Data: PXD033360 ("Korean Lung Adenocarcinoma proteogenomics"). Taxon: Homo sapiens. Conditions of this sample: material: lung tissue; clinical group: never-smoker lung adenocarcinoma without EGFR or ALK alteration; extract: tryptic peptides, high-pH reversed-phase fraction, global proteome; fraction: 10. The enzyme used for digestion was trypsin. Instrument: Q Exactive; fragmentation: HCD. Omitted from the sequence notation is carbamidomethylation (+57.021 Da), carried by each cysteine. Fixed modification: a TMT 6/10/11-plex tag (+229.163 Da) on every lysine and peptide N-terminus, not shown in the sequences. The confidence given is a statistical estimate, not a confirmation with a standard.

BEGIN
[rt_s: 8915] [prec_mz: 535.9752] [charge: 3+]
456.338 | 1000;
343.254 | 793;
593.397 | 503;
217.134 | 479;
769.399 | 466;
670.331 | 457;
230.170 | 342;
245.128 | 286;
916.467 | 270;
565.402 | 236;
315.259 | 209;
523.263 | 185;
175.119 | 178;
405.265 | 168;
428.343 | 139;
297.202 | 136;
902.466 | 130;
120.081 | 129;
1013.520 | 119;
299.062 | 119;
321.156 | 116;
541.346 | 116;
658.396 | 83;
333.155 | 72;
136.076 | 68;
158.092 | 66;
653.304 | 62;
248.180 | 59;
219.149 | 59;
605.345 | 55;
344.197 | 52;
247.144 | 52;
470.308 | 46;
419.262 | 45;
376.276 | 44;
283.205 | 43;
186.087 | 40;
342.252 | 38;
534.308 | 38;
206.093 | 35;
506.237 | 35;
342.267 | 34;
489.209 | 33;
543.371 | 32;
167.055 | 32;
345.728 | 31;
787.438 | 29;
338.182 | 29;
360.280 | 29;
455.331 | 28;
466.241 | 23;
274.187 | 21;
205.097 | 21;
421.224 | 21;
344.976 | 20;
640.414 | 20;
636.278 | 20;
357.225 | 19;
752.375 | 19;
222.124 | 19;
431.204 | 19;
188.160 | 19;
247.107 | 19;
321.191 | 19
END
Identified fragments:
m/z 120.081: immonium F
m/z 136.076: immonium Y
m/z 158.092: y1-NH3
m/z 175.119: y1
m/z 186.087: internal-GQ
m/z 205.097: internal-FG
m/z 217.134: internal-PF-CO
m/z 219.149: internal-FV-CO
m/z 230.170: cleaved tag
m/z 245.128: internal-PF
m/z 247.144: internal-FV
m/z 297.202: b3++
m/z 315.259: a1
m/z 321.156: y2-NH3
m/z 333.155: internal-FGQ
m/z 338.182: y2
m/z 343.254: b1
m/z 344.197: internal-PFV
m/z 345.728: b4++
m/z 419.262: b5++
m/z 428.343: a2
m/z 456.338: b2
m/z 466.241: y3
m/z 506.237: y4-NH3
m/z 523.263: y4
m/z 565.402: a3
m/z 593.397: b3
m/z 653.304: y5-NH3
m/z 670.331: y5
m/z 752.375: y6-NH3
m/z 769.399: y6
m/z 916.467: y7
m/z 1013.520: y8
Interpretation: LLHPFVFGQYR (very high, 99%)
Modifications: only the fixed ones
Monoisotopic mass: 1604.9030 Da
Mass error: +0.5 ppm
Measured neutral mass: 1604.904 Da